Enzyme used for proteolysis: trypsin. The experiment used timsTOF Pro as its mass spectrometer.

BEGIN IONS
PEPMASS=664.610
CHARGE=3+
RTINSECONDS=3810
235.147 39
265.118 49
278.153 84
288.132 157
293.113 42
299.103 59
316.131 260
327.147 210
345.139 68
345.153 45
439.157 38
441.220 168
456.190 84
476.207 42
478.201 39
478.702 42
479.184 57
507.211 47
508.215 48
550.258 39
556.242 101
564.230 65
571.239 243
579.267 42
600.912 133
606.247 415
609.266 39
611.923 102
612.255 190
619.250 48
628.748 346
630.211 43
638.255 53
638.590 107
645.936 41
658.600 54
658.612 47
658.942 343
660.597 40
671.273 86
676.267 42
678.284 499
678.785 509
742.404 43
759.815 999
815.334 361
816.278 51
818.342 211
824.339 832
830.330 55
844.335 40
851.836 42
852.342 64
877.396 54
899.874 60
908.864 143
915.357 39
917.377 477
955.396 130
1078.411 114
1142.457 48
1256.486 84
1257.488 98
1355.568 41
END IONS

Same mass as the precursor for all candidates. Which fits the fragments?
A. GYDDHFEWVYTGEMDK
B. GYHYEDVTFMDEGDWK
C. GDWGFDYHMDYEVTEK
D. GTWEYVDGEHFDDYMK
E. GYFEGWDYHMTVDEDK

GTWEYVDGEHFDDYMK, labeled D. Number of matched b and y ions: 0 for A, 1 for B, 0 for C, 16 for D and 0 for E.

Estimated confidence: very high, 99%
What each peak is: 265.118: internal EY-CO | 278.153: y2 | 293.113: internal EY | 316.131: internal WE | 327.147: b3-H2O | 345.153: b3 | 439.157: internal DGEH | 441.220: y3 | 456.190: b4-H2O | 478.201: y7^2 | 478.702: y7^2 isotope | 507.211: internal EYVD | 556.242: y4 | 571.239: y9^2 | 611.923: y14^3 | 612.255: y14^3 isotope | 619.250: b5-H2O | 628.748: y10^2 | 658.600: parent-H2O^3 | 658.942: parent-NH3^3 | 671.273: y5 | 678.284: y11^2 | 678.785: y11^2 isotope | 759.815: y12^2 | 815.334: y13-H2O^2 | 818.342: y6 | 824.339: y13^2 | 908.864: y14-NH3^2 | 917.377: y14^2 | 955.396: y7 | 1256.486: y10 | 1257.488: y10 isotope | 1355.568: y11